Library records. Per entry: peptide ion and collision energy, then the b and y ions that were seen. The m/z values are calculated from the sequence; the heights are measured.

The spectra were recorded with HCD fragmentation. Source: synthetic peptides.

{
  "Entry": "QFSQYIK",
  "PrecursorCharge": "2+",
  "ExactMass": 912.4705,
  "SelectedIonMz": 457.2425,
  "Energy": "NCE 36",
  "peaks": [[638.351, 39, "y(5)"], [551.319, 6, "y(4)"], [423.260, 27, "y(3)"], [363.166, 10, "b(3)"], [276.163, 3, "y(4)++"], [260.197, 28, "y(2)"], [147.113, 100, "y(1)"]]
}

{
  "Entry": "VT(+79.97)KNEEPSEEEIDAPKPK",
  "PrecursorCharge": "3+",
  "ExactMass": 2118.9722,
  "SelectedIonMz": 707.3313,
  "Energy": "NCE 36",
  "peaks": [[1339.674, 16, "y(12)"], [1242.621, 14, "y(11)"], [1155.589, 10, "y(10)"], [1026.547, 22, "y(9)"], [897.504, 35, "y(8)"], [781.313, 5, "b(6)"], [768.461, 52, "y(7)"], [670.341, 11, "y(12)++"], [655.377, 93, "y(6)"], [540.350, 72, "y(5)"], [469.313, 65, "y(4)"], [372.261, 14, "y(3)"], [244.166, 100, "y(2)"], [235.160, 5, "y(4)++"], [147.113, 10, "y(1)"]]
}

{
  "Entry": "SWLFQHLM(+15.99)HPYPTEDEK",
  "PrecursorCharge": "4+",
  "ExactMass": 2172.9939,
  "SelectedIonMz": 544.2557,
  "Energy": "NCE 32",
  "peaks": [[1196.567, 1, "b(9)"], [1115.500, 1, "y(9)"], [1059.508, 4, "b(8)"], [978.441, 18, "y(8)"], [894.406, 8, "y(14)++"], [881.389, 8, "y(7)"], [820.872, 6, "y(13)++"], [756.843, 27, "y(12)++"], [718.325, 100, "y(6)"], [696.328, 2, "y(16)+++"], [688.314, 8, "y(11)++"], [647.313, 1, "b(10)++"], [634.301, 44, "y(15)+++"], [631.772, 5, "y(10)++"], [621.273, 8, "y(5)"], [598.787, 8, "b(9)++"], [596.607, 16, "y(14)+++"], [558.254, 4, "y(9)++"], [547.584, 4, "y(13)+++"], [520.225, 6, "y(4)"], [504.898, 1, "y(12)+++"], [489.724, 25, "y(8)++"], [441.198, 2, "y(7)++"], [391.182, 8, "y(3)"], [387.203, 5, "b(3)"], [359.666, 19, "y(6)++"], [276.155, 41, "y(2)"], [274.119, 75, "b(2)"], [147.113, 14, "y(1)"]]
}

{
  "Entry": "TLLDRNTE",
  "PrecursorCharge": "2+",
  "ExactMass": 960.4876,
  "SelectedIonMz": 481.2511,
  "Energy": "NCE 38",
  "peaks": [[860.447, 7, "y(7)"], [747.363, 100, "y(6)"], [713.394, 2, "b(6)"], [634.279, 28, "y(5)"], [519.252, 21, "y(4)"], [249.108, 2, "y(2)"], [215.139, 17, "b(2)"], [148.060, 5, "y(1)"]]
}

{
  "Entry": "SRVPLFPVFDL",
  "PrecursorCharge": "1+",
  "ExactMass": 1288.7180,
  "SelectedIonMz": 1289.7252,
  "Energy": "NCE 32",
  "peaks": [[1158.631, 100, "b(10)"], [1043.604, 8, "b(9)"], [947.524, 7, "y(8)"], [737.387, 10, "y(6)"], [700.414, 15, "b(6)"], [590.318, 27, "y(5)"], [553.346, 11, "b(5)"], [394.197, 6, "y(3)"], [343.209, 11, "b(3)"], [244.140, 12, "b(2)"]]
}

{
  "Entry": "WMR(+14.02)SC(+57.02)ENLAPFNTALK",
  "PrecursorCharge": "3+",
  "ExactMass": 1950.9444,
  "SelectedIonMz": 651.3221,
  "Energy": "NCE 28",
  "peaks": [[1162.513, 11, "b(9)"], [1091.476, 6, "b(8)"], [978.392, 23, "b(7)"], [974.567, 2, "y(9)"], [864.349, 7, "b(6)"], [861.483, 20, "y(8)"], [790.446, 100, "y(7)"], [693.393, 7, "y(6)"], [581.760, 4, "b(9)++"], [546.325, 4, "y(5)"], [546.242, 16, "b(8)++"], [489.700, 18, "b(7)++"], [488.244, 2, "b(3)"], [432.678, 3, "b(6)++"], [432.282, 1, "y(4)"], [431.245, 3, "y(8)++"], [395.727, 28, "y(7)++"], [318.127, 1, "b(2)"], [147.113, 2, "y(1)"]]
}

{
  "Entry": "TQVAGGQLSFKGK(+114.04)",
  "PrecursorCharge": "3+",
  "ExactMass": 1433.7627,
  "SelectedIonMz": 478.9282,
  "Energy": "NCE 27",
  "peaks": [[1035.558, 7, "y(9)"], [978.537, 5, "y(8)"], [921.515, 8, "y(7)"], [793.457, 40, "y(6)"], [755.405, 3, "b(8)"], [680.373, 86, "y(5)"], [642.321, 25, "b(7)"], [603.336, 18, "y(11)++"], [593.341, 35, "y(4)"], [553.801, 15, "y(10)++"], [518.283, 6, "y(9)++"], [514.262, 11, "b(6)"], [489.772, 5, "y(8)++"], [461.261, 4, "y(7)++"], [457.241, 4, "b(5)"], [446.272, 19, "y(3)"], [400.219, 11, "b(4)"], [397.232, 2, "y(6)++"], [340.690, 3, "y(5)++"], [329.182, 26, "b(3)"], [318.177, 15, "y(2)"], [261.156, 6, "y(1)"], [230.114, 100, "b(2)"]]
}

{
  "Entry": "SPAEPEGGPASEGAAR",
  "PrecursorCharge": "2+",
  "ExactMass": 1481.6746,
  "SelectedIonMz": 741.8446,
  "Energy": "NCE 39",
  "peaks": [[1298.597, 8, "y(14)"], [1227.560, 5, "y(13)"], [1098.517, 100, "y(12)"], [1001.465, 17, "y(11)"], [872.422, 48, "y(10)"], [815.401, 12, "y(9)"], [758.379, 19, "y(8)"], [725.310, 2, "b(8)"], [661.326, 6, "y(7)"], [590.289, 13, "y(6)"], [549.762, 6, "y(12)++"], [503.257, 6, "y(5)"], [482.225, 1, "b(5)"], [385.172, 19, "b(4)"], [379.693, 4, "y(8)++"], [374.215, 27, "y(4)"], [317.193, 2, "y(3)"], [256.129, 67, "b(3)"], [246.156, 3, "y(2)"], [185.092, 54, "b(2)"], [175.119, 19, "y(1)"]]
}

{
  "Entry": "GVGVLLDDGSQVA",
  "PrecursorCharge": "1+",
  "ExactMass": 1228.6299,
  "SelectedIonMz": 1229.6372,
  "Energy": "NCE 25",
  "peaks": [[1172.616, 1, "y(12)"], [1140.589, 100, "b(12)"], [1073.547, 17, "y(11)"], [1041.521, 67, "b(11)"], [1016.526, 2, "y(10)"], [917.457, 22, "y(9)"], [913.463, 26, "b(10)"], [826.430, 14, "b(9)"], [804.373, 29, "y(8)"], [769.409, 39, "b(8)"], [691.289, 23, "y(7)"], [654.382, 36, "b(7)"], [576.262, 6, "y(6)"], [539.355, 30, "b(6)"], [461.235, 1, "y(5)"], [426.271, 30, "b(5)"], [404.214, 1, "y(4)"], [317.182, 5, "y(3)"], [313.187, 16, "b(4)"], [214.119, 2, "b(3)"]]
}

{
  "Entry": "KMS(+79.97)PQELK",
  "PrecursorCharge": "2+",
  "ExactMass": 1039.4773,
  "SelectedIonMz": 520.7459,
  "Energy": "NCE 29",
  "peaks": [[912.390, 24, "y(7)"], [894.379, 19, "b(7)"], [781.295, 52, "b(6)"], [652.252, 11, "b(5)"], [614.351, 100, "y(5)"], [517.298, 4, "y(4)"], [427.141, 12, "b(3)"], [391.151, 3, "b(6)++"], [389.239, 13, "y(3)"], [260.197, 63, "y(2)"], [260.143, 41, "b(2)"], [147.113, 61, "y(1)"]]
}

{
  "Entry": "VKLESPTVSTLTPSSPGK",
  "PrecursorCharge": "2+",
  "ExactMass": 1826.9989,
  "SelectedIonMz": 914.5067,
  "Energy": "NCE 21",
  "peaks": [[1600.843, 50, "y(16)"], [1527.826, 32, "b(15)"], [1487.759, 35, "y(15)"], [1358.716, 52, "y(14)"], [1271.684, 95, "y(13)"], [1256.710, 69, "b(12)"], [1155.662, 22, "b(11)"], [1042.578, 13, "b(10)"], [974.515, 50, "y(10)"], [941.530, 12, "b(9)"], [887.483, 27, "y(9)"], [864.973, 25, "y(17)++"], [854.498, 32, "b(8)"], [800.925, 21, "y(16)++"], [786.436, 15, "y(8)"], [673.352, 45, "y(7)"], [654.382, 7, "b(6)"], [572.304, 100, "y(6)"], [557.329, 47, "b(5)"], [470.297, 34, "b(4)"], [388.219, 9, "y(4)"], [341.255, 18, "b(3)"], [301.187, 48, "y(3)"], [228.171, 36, "b(2)"]]
}

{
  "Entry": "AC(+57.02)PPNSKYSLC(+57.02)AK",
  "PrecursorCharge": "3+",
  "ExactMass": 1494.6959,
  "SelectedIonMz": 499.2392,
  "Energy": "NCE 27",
  "peaks": [[741.360, 1, "y(6)"], [632.821, 100, "y(11)++"], [584.295, 9, "y(10)++"], [535.769, 1, "y(9)++"], [232.075, 11, "b(2)"], [147.113, 1, "y(1)"]]
}

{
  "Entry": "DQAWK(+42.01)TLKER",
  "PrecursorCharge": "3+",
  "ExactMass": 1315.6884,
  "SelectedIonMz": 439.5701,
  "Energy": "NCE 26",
  "peaks": [[816.494, 16, "y(6)"], [646.388, 20, "y(5)"], [545.341, 6, "y(4)"], [537.309, 100, "y(8)++"], [501.790, 46, "y(7)++"], [432.257, 7, "y(3)"], [408.751, 27, "y(6)++"], [323.698, 4, "y(5)++"], [315.130, 3, "b(3)"], [304.162, 3, "y(2)"], [244.093, 21, "b(2)"], [175.119, 5, "y(1)"]]
}